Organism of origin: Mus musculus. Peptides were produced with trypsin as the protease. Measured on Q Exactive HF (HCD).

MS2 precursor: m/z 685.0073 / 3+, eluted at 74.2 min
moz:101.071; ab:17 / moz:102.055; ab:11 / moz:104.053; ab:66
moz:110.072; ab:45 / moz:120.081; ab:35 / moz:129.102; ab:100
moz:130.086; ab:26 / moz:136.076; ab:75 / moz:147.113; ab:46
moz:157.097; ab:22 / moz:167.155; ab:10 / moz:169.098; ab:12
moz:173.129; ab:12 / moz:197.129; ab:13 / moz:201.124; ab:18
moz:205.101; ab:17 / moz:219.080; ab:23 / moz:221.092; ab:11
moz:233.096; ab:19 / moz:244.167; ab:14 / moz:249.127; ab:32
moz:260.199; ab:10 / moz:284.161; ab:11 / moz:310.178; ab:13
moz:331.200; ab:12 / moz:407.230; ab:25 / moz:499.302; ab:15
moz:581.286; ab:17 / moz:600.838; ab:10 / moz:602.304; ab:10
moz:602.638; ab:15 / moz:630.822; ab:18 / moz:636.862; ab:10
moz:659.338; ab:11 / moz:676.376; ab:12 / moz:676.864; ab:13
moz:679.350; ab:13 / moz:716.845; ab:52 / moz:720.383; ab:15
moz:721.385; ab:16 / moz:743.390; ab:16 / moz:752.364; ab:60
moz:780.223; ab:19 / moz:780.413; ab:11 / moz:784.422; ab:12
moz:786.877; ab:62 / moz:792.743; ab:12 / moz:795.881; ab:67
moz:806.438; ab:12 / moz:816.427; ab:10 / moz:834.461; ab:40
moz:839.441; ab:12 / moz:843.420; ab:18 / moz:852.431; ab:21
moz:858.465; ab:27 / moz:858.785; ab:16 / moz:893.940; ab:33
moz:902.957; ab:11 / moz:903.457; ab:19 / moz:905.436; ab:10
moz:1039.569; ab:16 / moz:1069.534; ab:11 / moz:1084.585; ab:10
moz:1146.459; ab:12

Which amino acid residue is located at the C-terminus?
V, that is, valine.

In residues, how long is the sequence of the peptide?
Number of residues: 20.

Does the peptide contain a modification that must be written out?
None to report.

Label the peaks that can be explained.
249.127 [y2 +MV]; 499.302 [b5]; 834.461 [b8 +PTH]; 581.286 [b11(2+) +PDD]; 630.822 [b12(2+) +V]; 659.338 [b13(2+) +G]; 716.845 [b14(2+) +D]; 752.364 [b15(2+) +A]; 795.881 [b16(2+) +S]; 852.431 [b17(2+) +L]; 902.957 [b18(2+) +T]; 786.877 [b16-H2O(2+)]; 843.420 [b17-H2O(2+)]; 893.940 [b18-H2O(2+)]; 284.161 [internal SVP]; 104.053 [Imm-M]; 110.072 [Imm-H]; 903.457 [b18(2+) M+1]

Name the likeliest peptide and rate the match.
GRVSVPTHPDDVGDASLTMV
ID confidence: 0.99
Alternative assignments: none in contention